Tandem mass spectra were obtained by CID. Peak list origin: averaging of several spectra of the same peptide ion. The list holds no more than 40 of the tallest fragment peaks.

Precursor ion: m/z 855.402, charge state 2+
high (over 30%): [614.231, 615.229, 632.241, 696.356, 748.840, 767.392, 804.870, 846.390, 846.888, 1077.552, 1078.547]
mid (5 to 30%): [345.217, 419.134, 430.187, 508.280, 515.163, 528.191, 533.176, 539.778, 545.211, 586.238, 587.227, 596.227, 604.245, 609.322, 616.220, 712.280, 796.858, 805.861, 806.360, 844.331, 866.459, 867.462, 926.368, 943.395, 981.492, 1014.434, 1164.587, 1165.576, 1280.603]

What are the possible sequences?
VNTDDSPN[Deamidated]VASTYGIR
ID confidence: secure, 99%
Competing matches: -

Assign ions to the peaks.
y3 = 345.22, int TDDS = 419.13, b4 = 430.19, y4 = 508.28, b5-NH3 = 528.19, y10(2+) = 539.78, b5 = 545.21, a6 = 604.25, y5 = 609.32, b6-H2O = 614.23, b6-NH3 = 615.23, b6 = 632.24, y6 = 696.36, b7-NH3 = 712.28, y14(2+) = 748.84, y7 = 767.39, y15-H2O(2+) = 796.86, y15(2+) = 805.86, y15(2+) isotope = 806.36, b8 = 844.33, p-H2O(2+) = 846.39, p-NH3(2+) = 846.89, y8 = 866.46, y8 isotope = 867.46, b9-NH3 = 926.37, b9 = 943.40, y9 = 981.49, b10 = 1014.43, y10 = 1078.55, y11 = 1165.58, y12 = 1280.60